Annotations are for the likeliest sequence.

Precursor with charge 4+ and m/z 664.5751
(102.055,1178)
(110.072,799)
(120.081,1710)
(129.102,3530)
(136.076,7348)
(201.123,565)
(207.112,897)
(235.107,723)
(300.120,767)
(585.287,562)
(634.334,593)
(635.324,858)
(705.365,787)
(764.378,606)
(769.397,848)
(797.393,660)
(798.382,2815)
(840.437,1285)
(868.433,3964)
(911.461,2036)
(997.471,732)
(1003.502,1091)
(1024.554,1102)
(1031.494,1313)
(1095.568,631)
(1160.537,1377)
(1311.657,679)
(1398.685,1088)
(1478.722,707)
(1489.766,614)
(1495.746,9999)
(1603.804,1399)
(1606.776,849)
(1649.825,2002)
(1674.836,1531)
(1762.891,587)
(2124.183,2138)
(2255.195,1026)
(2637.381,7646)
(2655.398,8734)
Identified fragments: y5 (635.324), y6 +Y (798.382), y7 +L (911.461), y8 +L (1024.554), y9 +A (1095.568), y11 +DT (1311.657), y12 +S (1398.685), y13 +P (1495.746), y19^3+ (764.378), b5 (634.334), b6 +Y (797.393), b7 +A (868.433), b8 +Y (1031.494), b9 +E (1160.537), y1-H2O (129.102), y13-NH3 (1478.722), y14-H2O (1606.776), a6 (769.397), a7 (840.437), a8 (1003.502), int. YA-CO (207.112), int. YA (235.107), int. PSD (300.120), int. PSDTAL (585.287), E immonium (102.055), Y immonium (136.076)
Sequence: YSNRLYAYEPSDTALLYDNMKK
ID confidence: very high, 99%
Other possibilities: none
Modifications: none
Formula: C119H179N29O38S
Precursor mass error: +1.0 ppm
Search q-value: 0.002
Protein: Anterior gradient protein 2 homolog (Agr2, O88312)
Protein positions: 145-166
Neutral mass: 2654.271 Da

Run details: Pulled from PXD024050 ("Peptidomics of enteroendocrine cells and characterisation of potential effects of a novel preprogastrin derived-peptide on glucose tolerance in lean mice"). Species of origin: Mus musculus. Peptides analyzed as is, no protease digest. The data come from Q Exactive.